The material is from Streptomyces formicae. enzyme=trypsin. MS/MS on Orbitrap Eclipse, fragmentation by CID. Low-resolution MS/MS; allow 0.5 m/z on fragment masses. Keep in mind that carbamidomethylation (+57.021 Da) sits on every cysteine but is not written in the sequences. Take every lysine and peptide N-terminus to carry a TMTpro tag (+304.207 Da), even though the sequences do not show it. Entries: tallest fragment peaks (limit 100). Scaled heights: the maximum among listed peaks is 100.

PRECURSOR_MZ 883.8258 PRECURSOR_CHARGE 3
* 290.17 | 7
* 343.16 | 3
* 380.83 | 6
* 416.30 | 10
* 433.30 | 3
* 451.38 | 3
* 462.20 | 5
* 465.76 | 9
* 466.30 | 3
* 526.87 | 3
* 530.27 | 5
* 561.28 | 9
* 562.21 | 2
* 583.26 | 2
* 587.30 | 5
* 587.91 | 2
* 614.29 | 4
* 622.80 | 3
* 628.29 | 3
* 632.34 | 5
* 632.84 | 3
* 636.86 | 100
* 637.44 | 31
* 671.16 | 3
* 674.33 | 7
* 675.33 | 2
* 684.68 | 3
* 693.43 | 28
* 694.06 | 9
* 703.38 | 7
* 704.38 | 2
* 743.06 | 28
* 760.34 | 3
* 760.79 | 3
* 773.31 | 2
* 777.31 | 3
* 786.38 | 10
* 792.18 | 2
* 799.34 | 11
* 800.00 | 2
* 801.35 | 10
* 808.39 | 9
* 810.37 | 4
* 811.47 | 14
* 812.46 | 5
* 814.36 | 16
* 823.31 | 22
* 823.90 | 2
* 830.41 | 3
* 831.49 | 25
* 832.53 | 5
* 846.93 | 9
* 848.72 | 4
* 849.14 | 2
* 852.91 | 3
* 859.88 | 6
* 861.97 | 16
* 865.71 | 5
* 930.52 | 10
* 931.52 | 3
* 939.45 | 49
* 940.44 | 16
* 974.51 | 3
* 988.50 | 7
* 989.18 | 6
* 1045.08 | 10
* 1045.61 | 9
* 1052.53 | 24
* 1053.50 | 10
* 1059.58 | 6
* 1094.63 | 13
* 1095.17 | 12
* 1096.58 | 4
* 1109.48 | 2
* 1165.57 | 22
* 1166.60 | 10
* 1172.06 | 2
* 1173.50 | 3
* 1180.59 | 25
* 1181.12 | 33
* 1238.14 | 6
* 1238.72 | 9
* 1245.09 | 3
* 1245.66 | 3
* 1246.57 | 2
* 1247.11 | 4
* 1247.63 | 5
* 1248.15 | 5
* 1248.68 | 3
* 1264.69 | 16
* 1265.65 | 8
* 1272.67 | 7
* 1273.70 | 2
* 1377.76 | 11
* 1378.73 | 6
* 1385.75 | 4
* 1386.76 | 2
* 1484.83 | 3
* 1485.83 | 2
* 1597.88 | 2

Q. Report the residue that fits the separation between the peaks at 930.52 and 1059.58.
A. The match is glutamate (E): gap 129.06, residue mass 129.04.

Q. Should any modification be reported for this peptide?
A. Nope.

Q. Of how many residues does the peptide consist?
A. The peptide has 23 residues.

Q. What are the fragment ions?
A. 290.17 [y2 +DR], 462.20 [y4 +GD], 674.33 [y6 +LV], 811.47 [y7 +H], 939.45 [y9 +GA], 1052.53 [y10 +L], 1165.57 [y11 +I], 583.26 [y11++], 1264.69 [y12 +V], 632.84 [y12++], 1377.76 [y13 +L], 433.30 [b1 +Q], 632.34 [b3 +QA], 703.38 [b4 +A], 760.34 [b5 +G], 831.49 [b6 +A], 930.52 [b7 +V], 465.76 [b7++], 1059.58 [b8 +E], 1272.67 [b10 +NV], 636.86 [b10++], 1385.75 [b11 +L], 693.43 [b11++], 1484.83 [b12 +V], 743.06 [b12++], 1597.88 [b13 +I], 799.34 [b13++], 1094.63 [b19++], 1181.12 [b21++ +GD], 1238.14 [b22++ +D], 1247.63 [y12-NH3], 814.36 [b6-NH3], 846.93 [b14-H2O++], 416.30 [b6++ or y12-H2O+++], 561.28 [y5 or b2], 1045.08 [y21++ or b18++], 675.33 [y6 isotope], 704.38 [b4 isotope], 812.46 [y7 isotope], 832.53 [b6 isotope], 931.52 [b7 isotope], 940.44 [y9 isotope], 1053.50 [y10 isotope], 1166.60 [y11 isotope], 1265.65 [y12 isotope], 1273.70 [b10 isotope], 1378.73 [y13 isotope], 1386.76 [b11 isotope], 1485.83 [b12 isotope]

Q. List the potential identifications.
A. QQAAGAVENVLVILGAHLVGDDR
Probability: 99%
Other candidates: -

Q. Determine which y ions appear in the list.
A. y2, y4, y6, y7, y9, y10, y11, y12 and y13.

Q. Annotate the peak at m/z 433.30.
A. The peak at m/z 433.30 is b1: the first residue (Q), charge 1+.

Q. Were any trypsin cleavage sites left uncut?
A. No site was missed.

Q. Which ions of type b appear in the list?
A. b1, b3, b4, b5, b6, b7, b8, b10, b11, b12, b13, b19, b21 and b22.